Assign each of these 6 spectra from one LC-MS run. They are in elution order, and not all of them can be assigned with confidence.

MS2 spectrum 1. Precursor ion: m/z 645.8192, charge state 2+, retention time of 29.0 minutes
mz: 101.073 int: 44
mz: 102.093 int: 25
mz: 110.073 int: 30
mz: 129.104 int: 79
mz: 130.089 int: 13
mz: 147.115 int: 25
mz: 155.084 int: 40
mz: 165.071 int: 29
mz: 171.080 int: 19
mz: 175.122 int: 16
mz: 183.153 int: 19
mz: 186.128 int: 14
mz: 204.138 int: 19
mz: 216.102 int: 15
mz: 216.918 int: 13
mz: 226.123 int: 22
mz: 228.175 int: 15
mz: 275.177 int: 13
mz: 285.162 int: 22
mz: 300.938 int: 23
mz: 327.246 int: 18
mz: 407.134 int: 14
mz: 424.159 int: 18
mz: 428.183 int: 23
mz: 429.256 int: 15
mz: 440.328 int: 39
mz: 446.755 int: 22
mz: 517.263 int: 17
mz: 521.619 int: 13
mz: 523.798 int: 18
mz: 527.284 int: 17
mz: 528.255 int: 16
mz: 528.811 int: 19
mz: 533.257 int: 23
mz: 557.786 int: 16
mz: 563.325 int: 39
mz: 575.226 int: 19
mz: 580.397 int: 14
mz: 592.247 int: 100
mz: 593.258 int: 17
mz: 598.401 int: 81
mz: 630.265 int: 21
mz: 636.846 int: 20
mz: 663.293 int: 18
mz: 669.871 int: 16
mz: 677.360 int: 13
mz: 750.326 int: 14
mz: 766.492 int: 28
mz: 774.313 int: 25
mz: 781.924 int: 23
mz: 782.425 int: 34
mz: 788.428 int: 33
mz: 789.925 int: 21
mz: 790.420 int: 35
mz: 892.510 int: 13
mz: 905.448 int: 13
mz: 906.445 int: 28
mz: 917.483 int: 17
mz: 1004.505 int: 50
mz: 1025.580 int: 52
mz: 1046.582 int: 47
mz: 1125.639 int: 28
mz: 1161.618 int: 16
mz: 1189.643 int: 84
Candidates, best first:
1. ASQSEGDVELQK [medium, 80%]
2. something else [very low, 20%]
Measured neutral mass: 1289.624 Da
Explained peaks: 101.07 is Imm-Q, 129.10 is y1-18, 130.09 is y1-17, 147.12 is y1, 275.18 is y2, 557.79 is y10-18^2, 788.43 is y7, 917.48 is y8, 1004.51 is y9

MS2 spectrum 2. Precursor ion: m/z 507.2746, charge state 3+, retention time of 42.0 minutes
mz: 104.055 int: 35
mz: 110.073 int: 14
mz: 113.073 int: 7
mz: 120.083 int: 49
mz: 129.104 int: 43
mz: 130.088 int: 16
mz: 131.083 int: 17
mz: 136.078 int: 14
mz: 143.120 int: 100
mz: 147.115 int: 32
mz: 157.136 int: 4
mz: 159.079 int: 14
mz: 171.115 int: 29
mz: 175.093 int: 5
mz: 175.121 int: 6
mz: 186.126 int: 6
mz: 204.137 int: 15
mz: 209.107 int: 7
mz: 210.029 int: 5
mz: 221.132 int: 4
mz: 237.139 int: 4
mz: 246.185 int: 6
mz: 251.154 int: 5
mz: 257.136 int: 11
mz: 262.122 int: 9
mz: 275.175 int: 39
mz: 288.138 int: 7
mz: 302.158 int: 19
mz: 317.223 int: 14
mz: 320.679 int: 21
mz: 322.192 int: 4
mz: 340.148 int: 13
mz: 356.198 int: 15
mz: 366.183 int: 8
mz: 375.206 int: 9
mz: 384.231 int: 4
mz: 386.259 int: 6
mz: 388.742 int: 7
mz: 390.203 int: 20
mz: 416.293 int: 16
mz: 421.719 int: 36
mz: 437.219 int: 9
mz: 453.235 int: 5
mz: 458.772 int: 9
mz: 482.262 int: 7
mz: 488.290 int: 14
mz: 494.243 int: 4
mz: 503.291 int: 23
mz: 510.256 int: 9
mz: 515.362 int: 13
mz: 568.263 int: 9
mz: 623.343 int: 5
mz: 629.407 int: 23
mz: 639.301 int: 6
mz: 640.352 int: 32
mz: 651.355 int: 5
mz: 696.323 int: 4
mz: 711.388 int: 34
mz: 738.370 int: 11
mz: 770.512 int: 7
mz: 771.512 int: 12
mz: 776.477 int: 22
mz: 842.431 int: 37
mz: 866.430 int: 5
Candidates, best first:
1. VHLMTANTYLAER via the M+1 peak [low, 60%]
2. something else [low, 40%]
Measured neutral mass: 1518.802 Da (M+1 peak)
Explained peaks: 104.06 is Imm-M, 110.07 is Imm-H, 136.08 is Imm-Y, 175.12 is y1, 237.14 is b2, 375.21 is y3, 488.29 is y4, 651.36 is y5

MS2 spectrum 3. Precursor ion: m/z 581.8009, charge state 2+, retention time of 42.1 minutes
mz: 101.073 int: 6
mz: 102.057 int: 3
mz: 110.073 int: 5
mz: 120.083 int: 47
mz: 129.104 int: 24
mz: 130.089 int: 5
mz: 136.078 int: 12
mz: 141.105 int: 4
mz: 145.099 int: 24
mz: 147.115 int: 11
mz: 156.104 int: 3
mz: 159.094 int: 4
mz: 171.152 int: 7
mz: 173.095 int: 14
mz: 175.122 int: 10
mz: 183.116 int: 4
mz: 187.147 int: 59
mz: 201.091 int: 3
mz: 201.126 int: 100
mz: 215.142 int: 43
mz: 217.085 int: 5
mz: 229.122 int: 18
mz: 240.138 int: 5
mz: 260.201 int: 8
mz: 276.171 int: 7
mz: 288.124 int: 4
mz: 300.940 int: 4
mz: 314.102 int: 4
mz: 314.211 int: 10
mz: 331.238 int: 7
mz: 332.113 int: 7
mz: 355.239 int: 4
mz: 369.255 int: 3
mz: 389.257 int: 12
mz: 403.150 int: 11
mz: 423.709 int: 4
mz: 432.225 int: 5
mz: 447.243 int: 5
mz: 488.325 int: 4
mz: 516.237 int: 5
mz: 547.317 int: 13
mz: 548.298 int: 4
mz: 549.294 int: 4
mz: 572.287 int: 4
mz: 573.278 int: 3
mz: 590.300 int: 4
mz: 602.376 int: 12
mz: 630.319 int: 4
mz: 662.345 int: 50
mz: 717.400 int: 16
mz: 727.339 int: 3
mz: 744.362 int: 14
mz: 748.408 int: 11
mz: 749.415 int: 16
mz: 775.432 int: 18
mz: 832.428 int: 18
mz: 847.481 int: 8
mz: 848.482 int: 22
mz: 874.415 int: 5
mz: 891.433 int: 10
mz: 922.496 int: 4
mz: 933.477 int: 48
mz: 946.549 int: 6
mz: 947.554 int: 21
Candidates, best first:
1. DITDDNVLTR via the M+1 peak [high, 99%]
Explained intensity: 32%; Measured neutral mass: 1161.587 Da (M+1 peak)
Explained peaks: 175.12 is y1, 201.13 is a2, 229.12 is b2, 276.17 is y2, 314.10 is internal TDD-18, 314.21 is internal VLT, 332.11 is internal TDD, 389.26 is y3, 488.33 is y4, 602.38 is y5, 717.40 is y6, 832.43 is y7, 933.48 is y8

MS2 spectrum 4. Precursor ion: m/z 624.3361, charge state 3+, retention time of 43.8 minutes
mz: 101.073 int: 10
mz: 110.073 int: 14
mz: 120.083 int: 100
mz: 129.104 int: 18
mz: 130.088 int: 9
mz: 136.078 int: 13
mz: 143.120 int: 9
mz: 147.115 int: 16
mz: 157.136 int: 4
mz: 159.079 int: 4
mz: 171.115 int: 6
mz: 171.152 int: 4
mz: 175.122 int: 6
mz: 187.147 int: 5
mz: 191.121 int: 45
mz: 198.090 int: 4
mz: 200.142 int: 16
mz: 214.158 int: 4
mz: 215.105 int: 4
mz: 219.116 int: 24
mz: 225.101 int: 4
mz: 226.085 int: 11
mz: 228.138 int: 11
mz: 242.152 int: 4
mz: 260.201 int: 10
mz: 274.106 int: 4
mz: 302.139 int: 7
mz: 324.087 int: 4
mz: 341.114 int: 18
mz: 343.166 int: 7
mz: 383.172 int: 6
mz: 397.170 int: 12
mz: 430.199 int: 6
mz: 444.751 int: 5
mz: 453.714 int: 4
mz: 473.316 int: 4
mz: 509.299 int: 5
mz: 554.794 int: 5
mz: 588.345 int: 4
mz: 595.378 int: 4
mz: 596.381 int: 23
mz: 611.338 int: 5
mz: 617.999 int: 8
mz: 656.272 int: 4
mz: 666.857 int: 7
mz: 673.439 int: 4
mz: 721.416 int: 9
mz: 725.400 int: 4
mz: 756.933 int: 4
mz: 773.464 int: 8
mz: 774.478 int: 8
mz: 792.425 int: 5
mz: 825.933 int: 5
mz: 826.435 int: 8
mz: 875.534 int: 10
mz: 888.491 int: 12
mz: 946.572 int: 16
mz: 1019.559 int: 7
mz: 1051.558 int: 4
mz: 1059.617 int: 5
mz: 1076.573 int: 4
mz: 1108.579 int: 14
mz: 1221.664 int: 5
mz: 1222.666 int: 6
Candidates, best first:
1. QNDASASHLATTTQALLK via the M+1 peak [fairly high, 90%]
Explained intensity: 32%; Measured neutral mass: 1869.986 Da (M+1 peak)
Explained peaks: 101.07 is a1, 110.07 is Imm-H, 129.10 is y1-18, 130.09 is y1-17, 147.12 is y1, 187.15 is y3^2, 225.10 is b2-18, 226.09 is b2-17, 260.20 is y2, 274.11 is internal DAS, 341.11 is b3-17, 383.17 is internal SASH, 397.17 is b8-18^2, 453.71 is b9-18^2, 618.00 is p-18^3, 656.27 is b7-18, 673.44 is y6, 721.42 is y14^2, 756.93 is y15^2, 774.48 is y7, 875.53 is y8, 946.57 is y9

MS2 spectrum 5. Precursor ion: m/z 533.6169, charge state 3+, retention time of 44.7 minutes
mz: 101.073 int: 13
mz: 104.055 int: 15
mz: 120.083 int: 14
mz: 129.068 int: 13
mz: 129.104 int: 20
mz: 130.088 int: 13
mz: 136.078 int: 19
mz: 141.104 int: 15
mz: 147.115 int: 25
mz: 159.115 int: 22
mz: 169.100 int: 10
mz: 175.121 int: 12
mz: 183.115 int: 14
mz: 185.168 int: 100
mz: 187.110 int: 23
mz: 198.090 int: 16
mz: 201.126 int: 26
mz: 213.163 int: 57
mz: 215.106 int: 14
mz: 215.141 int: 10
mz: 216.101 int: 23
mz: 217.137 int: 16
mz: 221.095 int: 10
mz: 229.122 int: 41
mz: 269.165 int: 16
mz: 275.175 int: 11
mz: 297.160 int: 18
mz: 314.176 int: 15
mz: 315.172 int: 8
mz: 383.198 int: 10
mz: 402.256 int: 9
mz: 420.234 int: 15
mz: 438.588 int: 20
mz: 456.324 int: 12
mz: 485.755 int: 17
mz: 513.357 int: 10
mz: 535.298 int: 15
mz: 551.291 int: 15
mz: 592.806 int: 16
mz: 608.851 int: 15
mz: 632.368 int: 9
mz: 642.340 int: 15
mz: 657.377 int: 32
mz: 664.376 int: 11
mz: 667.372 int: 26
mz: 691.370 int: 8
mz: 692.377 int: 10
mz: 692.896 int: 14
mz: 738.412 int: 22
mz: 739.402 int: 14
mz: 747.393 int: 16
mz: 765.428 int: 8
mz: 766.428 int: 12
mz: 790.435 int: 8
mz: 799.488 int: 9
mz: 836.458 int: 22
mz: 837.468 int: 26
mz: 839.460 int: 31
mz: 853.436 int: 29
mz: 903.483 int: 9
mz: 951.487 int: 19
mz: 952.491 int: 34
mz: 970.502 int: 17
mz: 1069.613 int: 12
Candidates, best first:
1. GASVVDVMTAGAHGVAR via the M+1 peak [high, 99%]
Explained intensity: 28%; Measured neutral mass: 1597.829 Da (M+1 peak)
Explained peaks: 101.07 is a2, 104.06 is Imm-M, 129.07 is b2, 175.12 is y1, 198.09 is b3-18, 216.10 is b3, 297.16 is b4-18, 314.18 is internal VVD, 315.17 is b4, 402.26 is y4, 420.23 is y9^2, 485.76 is y10^2, 592.81 is y12^2, 642.34 is y13^2, 667.37 is y7, 738.41 is y8, 839.46 is y9, 952.49 is y10-18, 970.50 is y10

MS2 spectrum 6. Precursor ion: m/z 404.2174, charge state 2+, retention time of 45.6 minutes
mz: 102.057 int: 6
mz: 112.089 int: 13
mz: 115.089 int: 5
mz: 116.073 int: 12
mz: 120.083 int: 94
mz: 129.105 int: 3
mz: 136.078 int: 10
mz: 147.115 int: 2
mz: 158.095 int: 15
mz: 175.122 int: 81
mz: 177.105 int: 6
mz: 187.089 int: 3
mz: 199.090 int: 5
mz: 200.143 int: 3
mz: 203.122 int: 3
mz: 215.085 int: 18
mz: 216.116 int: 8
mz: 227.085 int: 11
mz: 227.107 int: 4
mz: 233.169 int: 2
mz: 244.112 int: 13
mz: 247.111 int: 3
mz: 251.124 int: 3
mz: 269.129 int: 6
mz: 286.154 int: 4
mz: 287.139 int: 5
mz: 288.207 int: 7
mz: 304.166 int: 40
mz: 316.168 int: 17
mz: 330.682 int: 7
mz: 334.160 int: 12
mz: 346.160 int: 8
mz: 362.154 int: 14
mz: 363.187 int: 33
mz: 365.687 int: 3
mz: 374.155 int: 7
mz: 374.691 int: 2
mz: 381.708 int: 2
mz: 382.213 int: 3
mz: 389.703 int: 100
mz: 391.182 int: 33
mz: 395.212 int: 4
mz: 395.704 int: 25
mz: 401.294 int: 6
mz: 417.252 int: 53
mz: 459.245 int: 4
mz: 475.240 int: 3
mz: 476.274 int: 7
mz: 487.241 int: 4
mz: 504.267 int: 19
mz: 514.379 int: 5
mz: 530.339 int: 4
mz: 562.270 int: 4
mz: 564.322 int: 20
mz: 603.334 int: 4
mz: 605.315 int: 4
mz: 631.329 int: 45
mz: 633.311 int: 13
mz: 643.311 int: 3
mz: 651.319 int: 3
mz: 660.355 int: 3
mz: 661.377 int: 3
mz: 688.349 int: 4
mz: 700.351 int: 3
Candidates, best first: no confident match
Measured neutral mass: 806.420 Da

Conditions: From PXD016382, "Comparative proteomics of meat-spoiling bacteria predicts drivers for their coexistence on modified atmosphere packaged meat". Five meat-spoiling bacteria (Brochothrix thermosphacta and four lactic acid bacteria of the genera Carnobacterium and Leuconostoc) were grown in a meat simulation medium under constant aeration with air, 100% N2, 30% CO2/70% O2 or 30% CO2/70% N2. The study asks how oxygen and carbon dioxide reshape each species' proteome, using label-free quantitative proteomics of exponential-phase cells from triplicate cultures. The sample: material: bacterial cells; medium: meat simulation medium; time: exponential growth phase. Enzyme: trypsin. The spectra come from Q Exactive HF-X, and fragmentation was by HCD.